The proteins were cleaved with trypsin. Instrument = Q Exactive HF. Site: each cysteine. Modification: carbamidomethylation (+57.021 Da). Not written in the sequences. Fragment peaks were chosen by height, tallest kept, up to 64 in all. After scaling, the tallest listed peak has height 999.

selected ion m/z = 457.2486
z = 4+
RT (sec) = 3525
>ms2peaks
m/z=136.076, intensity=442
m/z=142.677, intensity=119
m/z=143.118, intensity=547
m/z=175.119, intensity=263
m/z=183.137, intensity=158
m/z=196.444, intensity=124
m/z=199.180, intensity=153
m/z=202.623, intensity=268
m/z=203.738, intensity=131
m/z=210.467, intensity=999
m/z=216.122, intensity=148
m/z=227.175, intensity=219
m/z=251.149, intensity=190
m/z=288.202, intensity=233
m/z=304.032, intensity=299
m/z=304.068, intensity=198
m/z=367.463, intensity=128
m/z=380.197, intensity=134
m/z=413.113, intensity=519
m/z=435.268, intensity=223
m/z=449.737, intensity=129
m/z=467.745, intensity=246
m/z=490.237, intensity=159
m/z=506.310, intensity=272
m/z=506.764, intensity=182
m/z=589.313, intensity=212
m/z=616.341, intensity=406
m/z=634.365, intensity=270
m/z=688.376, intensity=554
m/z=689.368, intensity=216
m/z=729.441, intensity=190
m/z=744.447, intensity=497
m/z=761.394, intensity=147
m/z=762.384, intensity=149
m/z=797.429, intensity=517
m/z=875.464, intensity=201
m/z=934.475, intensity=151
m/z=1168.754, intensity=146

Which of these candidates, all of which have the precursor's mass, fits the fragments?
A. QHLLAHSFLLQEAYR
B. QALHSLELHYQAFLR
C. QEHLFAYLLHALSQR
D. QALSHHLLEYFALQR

Final answer: B, QALHSLELHYQAFLR. The b and y ion matches total 3 for A, 8 for B, 1 for C and 3 for D.

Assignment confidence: 99%
Peaks accounted for:
136.076: Imm-Y
175.119: y1
288.202: y2
435.268: y3
467.745: y7^2
506.310: y4
506.764: b9-NH3^2
634.365: y5
761.394: b7-H2O
762.384: b7-NH3
797.429: y6
875.464: b8-NH3
934.475: y7